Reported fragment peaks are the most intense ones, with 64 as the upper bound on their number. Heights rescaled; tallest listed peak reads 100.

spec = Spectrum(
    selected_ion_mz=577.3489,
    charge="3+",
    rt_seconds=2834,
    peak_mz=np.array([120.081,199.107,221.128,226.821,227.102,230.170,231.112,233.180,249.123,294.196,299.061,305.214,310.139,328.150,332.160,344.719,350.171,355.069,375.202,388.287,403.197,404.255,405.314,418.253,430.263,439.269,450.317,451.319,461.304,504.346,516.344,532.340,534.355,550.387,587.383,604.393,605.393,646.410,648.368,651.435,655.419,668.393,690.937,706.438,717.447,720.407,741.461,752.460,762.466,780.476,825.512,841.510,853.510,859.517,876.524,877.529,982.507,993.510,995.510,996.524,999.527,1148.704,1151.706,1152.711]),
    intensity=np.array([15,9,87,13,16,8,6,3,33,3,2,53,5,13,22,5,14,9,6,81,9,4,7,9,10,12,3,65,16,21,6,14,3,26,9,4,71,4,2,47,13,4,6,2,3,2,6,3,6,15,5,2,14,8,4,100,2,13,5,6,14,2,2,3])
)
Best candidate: TFTAK(+304.21)PETVK(+304.21), probability 99%
Formula: C67[13C]14H134N14[15N]4O22 | Monoisotopic mass: 1729.0271 Da | Cleavages seen: 8 of 9
Peak annotations: y5 (877.529), a2 (221.128), internal-TAK(+304.21) (605.393), y1 (451.319), whole tag (305.214), y3 (651.435), b2 (249.123), y2 (550.387), b3-H2O (332.160), internal-AK(+304.21) (504.346), internal-PE (227.102), y4 (780.476), imm(F) (120.081), b5 (853.510), b3 (350.171), internal-PET (328.150), y6++ (655.419), y5++ (439.269), y5-H2O++ (430.263), b4-H2O (403.197), b5-H2O++ (418.253), internal-PE-CO (199.107), internal-TAK(+304.21)-H2O (587.383), y5-H2O (859.517), y7++ (690.937), b2-H2O (231.112), y8++ (741.461), y4-H2O (762.466), internal-PET-H2O (310.139), a5 (825.512), y6-H2O++ (646.410), internal-FTAK(+304.21) (752.460)

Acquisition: Proteins were cut into peptides with trypsin. The mass spectrometer used for acquisition was Orbitrap Fusion Lumos.